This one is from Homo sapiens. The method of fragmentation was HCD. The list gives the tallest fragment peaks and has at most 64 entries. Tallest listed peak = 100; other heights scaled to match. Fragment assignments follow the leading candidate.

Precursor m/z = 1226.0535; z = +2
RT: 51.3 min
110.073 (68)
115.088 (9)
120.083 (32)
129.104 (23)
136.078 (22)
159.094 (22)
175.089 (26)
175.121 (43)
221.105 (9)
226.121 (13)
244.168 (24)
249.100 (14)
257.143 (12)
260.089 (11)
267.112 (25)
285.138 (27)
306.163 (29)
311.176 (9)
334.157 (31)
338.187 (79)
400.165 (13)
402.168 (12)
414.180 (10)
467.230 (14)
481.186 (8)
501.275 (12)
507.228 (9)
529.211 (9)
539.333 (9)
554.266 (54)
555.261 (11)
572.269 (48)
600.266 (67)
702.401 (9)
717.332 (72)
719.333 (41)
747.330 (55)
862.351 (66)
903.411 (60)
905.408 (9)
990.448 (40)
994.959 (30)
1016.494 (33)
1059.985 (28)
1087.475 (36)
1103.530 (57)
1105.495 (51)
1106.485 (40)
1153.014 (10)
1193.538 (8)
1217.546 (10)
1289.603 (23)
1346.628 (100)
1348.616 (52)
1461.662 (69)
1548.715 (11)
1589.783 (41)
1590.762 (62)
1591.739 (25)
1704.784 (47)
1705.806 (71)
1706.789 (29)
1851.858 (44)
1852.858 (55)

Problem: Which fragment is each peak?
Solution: immonium H at 110.073; immonium F at 120.083; immonium Y at 136.078; immonium W at 159.094; y1 at 175.121; int EH-H2O at 249.100; int HF-CO at 257.143; int EH at 267.112; int HF at 285.138; a2 at 306.163; b2 at 334.157; y2 at 338.187; int HFD at 400.165; int EHF at 414.180; y3 at 467.230; int EHFD at 529.211; y4 at 554.266; a4 at 572.269; b4 at 600.266; y5 at 717.332; a5 at 719.333; b5 at 747.330; b6 at 862.351; y6 at 903.411; b7 at 990.448; y15++ at 994.959; y7 at 1016.494; b8-H2O at 1087.475; y8 at 1103.530; b8 at 1105.495; p-NH3++ at 1217.546; y9 at 1289.603; y10 at 1346.628; y11 at 1461.662; b12 at 1548.715; y12 at 1589.783; y13 at 1704.784; y14 at 1851.858; y14 13C at 1852.858

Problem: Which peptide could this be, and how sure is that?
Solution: FWEHFDKDGWSLWYSEYR
Confidence: secure

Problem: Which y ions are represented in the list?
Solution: y1, y2, y3, y4, y5, y6, y7, y8, y9, y10, y11, y12, y13, y14 and y15.

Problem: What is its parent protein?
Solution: Elongation factor 1-gamma (EEF1G, P26641), residues 310 to 327.